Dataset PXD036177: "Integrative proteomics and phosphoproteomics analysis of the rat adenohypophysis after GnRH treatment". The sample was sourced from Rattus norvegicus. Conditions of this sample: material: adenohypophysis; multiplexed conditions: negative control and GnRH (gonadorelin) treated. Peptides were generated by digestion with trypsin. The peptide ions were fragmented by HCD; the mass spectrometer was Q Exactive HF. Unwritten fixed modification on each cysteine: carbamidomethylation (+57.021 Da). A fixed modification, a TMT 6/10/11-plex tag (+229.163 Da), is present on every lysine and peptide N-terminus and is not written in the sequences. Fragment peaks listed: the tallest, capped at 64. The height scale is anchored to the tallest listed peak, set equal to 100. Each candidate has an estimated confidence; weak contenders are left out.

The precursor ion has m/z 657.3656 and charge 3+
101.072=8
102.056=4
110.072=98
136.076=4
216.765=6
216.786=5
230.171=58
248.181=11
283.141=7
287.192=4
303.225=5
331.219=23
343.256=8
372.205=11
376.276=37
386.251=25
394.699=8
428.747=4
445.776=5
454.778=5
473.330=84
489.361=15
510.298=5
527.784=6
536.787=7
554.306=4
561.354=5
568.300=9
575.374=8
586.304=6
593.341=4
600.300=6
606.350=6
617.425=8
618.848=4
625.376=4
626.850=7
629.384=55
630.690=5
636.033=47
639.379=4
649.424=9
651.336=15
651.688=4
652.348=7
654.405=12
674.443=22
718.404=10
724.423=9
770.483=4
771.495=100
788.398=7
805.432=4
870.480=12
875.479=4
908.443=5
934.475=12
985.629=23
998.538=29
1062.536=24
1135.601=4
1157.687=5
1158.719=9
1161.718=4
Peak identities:
y1 +K	376.28
y2 +L	489.36
y3 +Q	617.43
y4 +G	674.44
y5 +P	771.50
y5^2+	386.25
y6^2+ +H	454.78
y9^2+ +SEQ	626.85
b4	718.40
b5 +S	805.43
b6 +E	934.48
b7 +Q	1062.54
b8^2+ +H	600.30
y7-17^2+	510.30
b4-64	654.41
b6-64	870.48
b7-64	998.54
b8-64	1135.60
a3	575.37
prec-64^3+	636.03
prec-17^3+	651.69
PGQ internal	283.14
immonium Q	101.07
immonium E	102.06
immonium H	110.07
intact tag	230.17
Hits:
* M[Oxidation]LLDSEQHPGQLK | 99%
Molecular formula: C80[13C]8H146N20[15N]2O26S
Calculated monoisotopic mass: 1969.0708 Da
Backbone bonds with an ion: 9 of 12
Residues whose order the peaks leave open: M1-D4